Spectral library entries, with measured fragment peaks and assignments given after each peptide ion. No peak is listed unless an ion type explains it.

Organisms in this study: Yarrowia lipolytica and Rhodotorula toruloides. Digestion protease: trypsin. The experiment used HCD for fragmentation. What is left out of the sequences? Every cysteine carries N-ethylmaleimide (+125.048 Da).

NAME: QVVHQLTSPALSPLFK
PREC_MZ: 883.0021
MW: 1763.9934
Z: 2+
(147.112,12) (y1)
(294.180,21) (y2)
(298.175,35) (int LSP)
(411.259,16) (int LSPL)
(447.236,11) (b4-NH3)
(464.259,17) (b4)
(504.317,43) (y4)
(591.350,16) (y5)
(719.906,30) (y13^2+)
(769.435,13) (y14^2+)
(872.520,22) (y8)
(873.996,100) (prec-H2O^2+)
(1060.601,33) (y10)
(1173.688,34) (y11)
(1301.743,32) (y12)
(1438.799,12) (y13)
$$$$
Est. probability: 0.99

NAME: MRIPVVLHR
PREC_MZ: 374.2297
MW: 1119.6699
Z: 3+
(110.070,10) (H immonium)
(156.591,8) (y2^2+)
(175.118,45) (y1)
(213.133,9) (y3^2+)
(249.645,20) (b4^2+)
(251.149,9) (int LH)
(271.121,15) (b2-NH3)
(288.148,28) (b2)
(295.150,12) (y2-NH3)
(312.176,49) (y2)
(401.231,100) (b3)
(425.260,97) (y3)
(524.329,81) (y4)
(569.357,43) (a5)
(597.352,89) (b5)
(668.425,12) (a6)
(696.421,29) (b6)
$$$$
Est. probability: 0.99

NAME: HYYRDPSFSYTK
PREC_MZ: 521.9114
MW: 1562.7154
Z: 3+
(110.070,37) (H immonium)
(120.080,13) (F immonium)
(129.101,29) (y1-H2O)
(130.085,20) (y1-NH3)
(136.075,100) (Y immonium)
(147.112,25) (y1)
(248.160,14) (y2)
(273.133,10) (a2)
(368.163,31) (b5^2+)
(515.911,13) (prec-H2O^3+)
(533.740,10) (b8^2+)
(568.252,14) (b9-H2O^2+)
(577.257,30) (b9^2+)
(632.305,28) (y10^2+)
(649.781,9) (b10-H2O^2+)
(713.835,35) (y11^2+)
(829.399,14) (y7)
$$$$
Est. probability: 0.99